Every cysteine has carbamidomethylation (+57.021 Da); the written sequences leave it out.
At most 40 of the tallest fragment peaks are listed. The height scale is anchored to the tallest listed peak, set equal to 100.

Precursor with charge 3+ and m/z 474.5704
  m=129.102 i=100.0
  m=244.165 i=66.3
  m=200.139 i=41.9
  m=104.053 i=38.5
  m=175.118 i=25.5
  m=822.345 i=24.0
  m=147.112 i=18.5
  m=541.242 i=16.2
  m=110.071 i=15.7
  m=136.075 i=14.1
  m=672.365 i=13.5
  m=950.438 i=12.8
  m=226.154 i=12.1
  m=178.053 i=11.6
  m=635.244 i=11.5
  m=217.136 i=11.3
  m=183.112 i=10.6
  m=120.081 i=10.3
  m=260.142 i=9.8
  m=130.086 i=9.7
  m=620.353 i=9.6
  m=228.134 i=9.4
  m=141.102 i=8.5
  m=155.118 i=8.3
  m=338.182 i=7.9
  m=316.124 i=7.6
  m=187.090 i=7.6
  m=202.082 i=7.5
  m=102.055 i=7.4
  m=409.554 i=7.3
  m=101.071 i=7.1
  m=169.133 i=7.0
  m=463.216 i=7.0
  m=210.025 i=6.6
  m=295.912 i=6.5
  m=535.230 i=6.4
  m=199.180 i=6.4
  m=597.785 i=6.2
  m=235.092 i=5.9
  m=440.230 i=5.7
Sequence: NLIMKGTEMCPK, firm
PTMs: only the fixed ones | Elemental formula: C59H104N16O18S3 | Intensity explained: 61% | Bond coverage: 7 of 11 | Observed mass: 1420.689 Da | Stretches of unproven order: N1-L2, G6-E8, M9-C10
Fragment matches: y1 147.11, y2 244.17, y4 535.23, y7 822.35, y8 950.44, y9^2 541.24, y10^2 597.79, b2 228.13, y1-H2O 129.10, y1-NH3 130.09, y2-H2O 226.15, a2 200.14, int(MK) 260.14, E immonium 102.06, M immonium 104.05

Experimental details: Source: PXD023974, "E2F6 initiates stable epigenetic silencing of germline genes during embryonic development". organism=Mus musculus. Conditions of this sample: strain: E14TG2a embryonic stem cells; material: nuclear extract; genotype: control (no tagged E2F6); treatment: anti-HA immunoprecipitation. Spectra from Q Exactive Plus.